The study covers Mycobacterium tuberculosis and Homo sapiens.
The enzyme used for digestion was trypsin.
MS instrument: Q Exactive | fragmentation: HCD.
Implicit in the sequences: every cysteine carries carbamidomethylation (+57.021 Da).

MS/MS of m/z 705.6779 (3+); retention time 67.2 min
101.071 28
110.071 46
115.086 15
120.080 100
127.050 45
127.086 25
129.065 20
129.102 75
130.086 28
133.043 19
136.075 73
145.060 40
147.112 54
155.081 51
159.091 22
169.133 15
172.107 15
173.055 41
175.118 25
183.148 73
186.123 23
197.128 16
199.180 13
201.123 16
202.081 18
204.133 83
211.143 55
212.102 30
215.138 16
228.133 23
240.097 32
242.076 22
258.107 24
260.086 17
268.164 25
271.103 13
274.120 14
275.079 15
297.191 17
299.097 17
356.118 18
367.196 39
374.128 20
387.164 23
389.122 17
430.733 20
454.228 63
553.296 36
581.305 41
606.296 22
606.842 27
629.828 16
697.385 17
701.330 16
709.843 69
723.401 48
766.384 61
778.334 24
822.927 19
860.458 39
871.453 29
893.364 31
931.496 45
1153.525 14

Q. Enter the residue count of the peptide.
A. 21 residues long.

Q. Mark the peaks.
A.
| m/z | ion |
|---|---|
| 147.112 | y1 +K |
| 204.133 | y2 +G |
| 367.196 | y3 +Y |
| 454.228 | y4 +S |
| 553.296 | y5 +V |
| 723.401 | y7 +GI |
| 860.458 | y8 +H |
| 430.733 | y8^2 |
| 931.496 | y9 +A |
| 629.828 | y12^2 +NNV |
| 709.843 | y13^2 +C |
| 766.384 | y14^2 +L |
| 822.927 | y15^2 +L |
| 871.453 | y16^2 +P |
| 173.055 | b2 +GD |
| 260.086 | b3 +S |
| 374.128 | b5 +GG |
| 129.102 | y1-H2O |
| 130.086 | y1-NH3 |
| 186.123 | y2-H2O |
| 701.330 | y13-NH3^2 |
| 242.076 | b3-H2O |
| 299.097 | b4-H2O |
| 356.118 | b5-H2O |
| 145.060 | a2 |
| 127.086 | internal GP-CO |
| 155.081 | internal GP |
| 183.148 | internal PL-CO |
| 202.081 | internal SGG |
| 211.143 | internal PL |
| 212.102 | internal GGP |
| 268.164 | internal GPL |
| 274.120 | internal LC |
| 275.079 | internal CN |
| 389.122 | internal CNN |
| 110.071 | imm H |
| 133.043 | imm C(cam) |
| 136.075 | imm Y |

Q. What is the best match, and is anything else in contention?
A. GDSGGPLLCNNVAHGIVSYGK
Match confidence: 0.99

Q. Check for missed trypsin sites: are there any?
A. Count: 0.

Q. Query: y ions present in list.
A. y1, y2, y3, y4, y5, y7, y8, y9, y12, y13, y14, y15 and y16.

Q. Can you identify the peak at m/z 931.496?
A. m/z 931.496: y9, the last 9 residues (AHGIVSYGK), charge 1+.

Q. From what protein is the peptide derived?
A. Cathepsin G (CTSG, P08311, Homo sapiens), residues 199 to 219.